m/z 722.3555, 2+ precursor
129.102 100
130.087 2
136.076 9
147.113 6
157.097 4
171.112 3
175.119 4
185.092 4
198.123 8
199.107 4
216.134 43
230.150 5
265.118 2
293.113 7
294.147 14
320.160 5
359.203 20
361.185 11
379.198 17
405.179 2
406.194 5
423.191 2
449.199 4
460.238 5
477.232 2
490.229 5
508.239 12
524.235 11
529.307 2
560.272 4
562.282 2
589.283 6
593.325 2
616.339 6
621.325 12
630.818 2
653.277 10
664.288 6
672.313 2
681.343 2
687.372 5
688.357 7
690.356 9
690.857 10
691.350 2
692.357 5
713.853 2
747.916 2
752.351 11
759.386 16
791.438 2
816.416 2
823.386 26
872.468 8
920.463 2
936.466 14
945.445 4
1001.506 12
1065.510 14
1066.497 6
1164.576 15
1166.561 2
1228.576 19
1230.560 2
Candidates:
#1 SKYEIAVETEM(ox)K (0.99)
Modified residues: oxidation on M11
Molecular formula: C62H102N14O23S
Share of listed intensity explained: 80%
Bonds covered: 10 of 11
Protein match: Replication factor C subunit 1 (RFC1, P35251)
Neutral mass: 1442.696 Da
Peak identities: y1-H2O 129.102, y1-NH3 130.087, imm(Y) 136.076, y1 147.113, int AV 171.112, b2-H2O 198.123, b2-NH3 199.107, b2 216.134, y2-CH4SO 230.150, int YE-CO 265.118, int YE 293.113, y2 294.147, b3-H2O 361.185, b3 379.198, y3-H2O 405.179, int YEI 406.194, y3 423.191, y4-CH4SO 460.238, int YEIA 477.232, b4-H2O 490.229, b4 508.239, y4 524.235, y5-CH4SO 589.283, a5 593.325, b5 621.325, y5 653.277, parent-CH4SO^2 690.356, parent-CH4SO^2 iso1 690.857, b6 692.357, parent-NH3^2 713.853, y6 752.351, y7-CH4SO 759.386, b7 791.438, y7 823.386, y8-CH4SO 872.468, b8 920.463, y8 936.466, y9 1065.510, y10-CH4SO 1164.576, y10 1228.576

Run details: Derived from Homo sapiens. Sample conditions: method: label-free. The proteins underwent trypsin digestion. Dissociation method: HCD.